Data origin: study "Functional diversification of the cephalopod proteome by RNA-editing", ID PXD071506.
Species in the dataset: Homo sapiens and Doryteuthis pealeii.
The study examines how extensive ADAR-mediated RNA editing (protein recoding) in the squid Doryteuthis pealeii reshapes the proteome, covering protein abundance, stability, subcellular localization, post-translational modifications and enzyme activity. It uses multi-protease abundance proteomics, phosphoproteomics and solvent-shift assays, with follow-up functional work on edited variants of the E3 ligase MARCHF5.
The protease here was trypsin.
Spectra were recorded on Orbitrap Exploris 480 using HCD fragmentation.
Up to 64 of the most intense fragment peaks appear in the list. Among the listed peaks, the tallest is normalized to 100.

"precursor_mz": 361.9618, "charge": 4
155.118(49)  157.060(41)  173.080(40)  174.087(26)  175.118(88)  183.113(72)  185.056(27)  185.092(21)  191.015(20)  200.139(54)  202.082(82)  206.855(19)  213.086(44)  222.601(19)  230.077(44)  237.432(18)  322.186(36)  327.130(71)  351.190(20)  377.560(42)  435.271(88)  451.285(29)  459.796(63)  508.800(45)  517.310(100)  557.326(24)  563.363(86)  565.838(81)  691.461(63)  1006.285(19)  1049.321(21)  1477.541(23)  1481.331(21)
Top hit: SNLPDNLKKLFR - 99%
Modifications: none
Formula: C65H109N19O18
Monoisotopic mass: 1443.8198 Da
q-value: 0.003
Protein: Cytoplasmic dynein 1 heavy chain 1 (DYNC1H1, Q14204)
Position in protein: 2026-2037
Ion assignments: y(1) = 175.118, y(2) = 322.186, y(3) = 435.271, y(4) = 563.363, y(5) = 691.461, y(7) 2+ = 459.796, y(8) 2+ = 517.310, y(9) 2+ = 565.838, y(9) 3+ = 377.560, b(2) = 202.082, y(7)-NH3 2+ = 451.285, y(8)-NH3 2+ = 508.800, y(9)-NH3 2+ = 557.326, b(2)-NH3 = 185.056, a(2) = 174.087, int PD-CO = 185.092, int PD = 213.086, int DN = 230.077, int PDN = 327.130